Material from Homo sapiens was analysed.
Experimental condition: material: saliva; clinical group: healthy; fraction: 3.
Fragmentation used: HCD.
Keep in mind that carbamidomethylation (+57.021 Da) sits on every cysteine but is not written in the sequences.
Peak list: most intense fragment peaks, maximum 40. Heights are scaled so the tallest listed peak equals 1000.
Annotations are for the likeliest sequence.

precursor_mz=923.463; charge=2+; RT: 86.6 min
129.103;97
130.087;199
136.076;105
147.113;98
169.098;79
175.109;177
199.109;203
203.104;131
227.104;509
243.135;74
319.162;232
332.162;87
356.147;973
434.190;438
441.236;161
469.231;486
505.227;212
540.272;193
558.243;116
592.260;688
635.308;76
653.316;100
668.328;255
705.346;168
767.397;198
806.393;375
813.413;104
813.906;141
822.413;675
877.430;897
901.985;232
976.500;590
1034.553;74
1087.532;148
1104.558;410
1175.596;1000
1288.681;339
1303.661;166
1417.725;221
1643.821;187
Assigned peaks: 129.103 -> y1-H2O, 130.087 -> y1-NH3, 147.113 -> y1, 175.109 -> a2, 199.109 -> internal TP, 203.104 -> b2, 227.104 -> internal PE, 243.135 -> internal EI, 319.162 -> y3, 356.147 -> internal PEE, 434.190 -> y4, 469.231 -> internal PEEI, 505.227 -> y5, 540.272 -> internal PEEIA, 558.243 -> b5, 592.260 -> y6, 653.316 -> b6-H2O, 668.328 -> internal PEEIAQ, 705.346 -> y7, 806.393 -> y8, 813.413 -> y16-H2O++, 813.906 -> y16-NH3++, 822.413 -> y16++, 877.430 -> y9, 976.500 -> y10, 1087.532 -> y11-NH3, 1104.558 -> y11, 1175.596 -> y12, 1288.681 -> y13, 1417.725 -> y14, 1643.821 -> y16
Proposed sequence: TTPEEIAQVATISAN[Deamidated]GDK (99%)
Elemental formula: C77H128N20O32
Matched intensity: 90%
Bonds covered: 14 of 17
Source protein: 60 kDa heat shock protein, mitochondrial (HSPD1, P10809)
Position in protein: 163-180
Precursor neutral mass: 1844.911 Da
Stretches of unproven order: P3-E4, G16-D17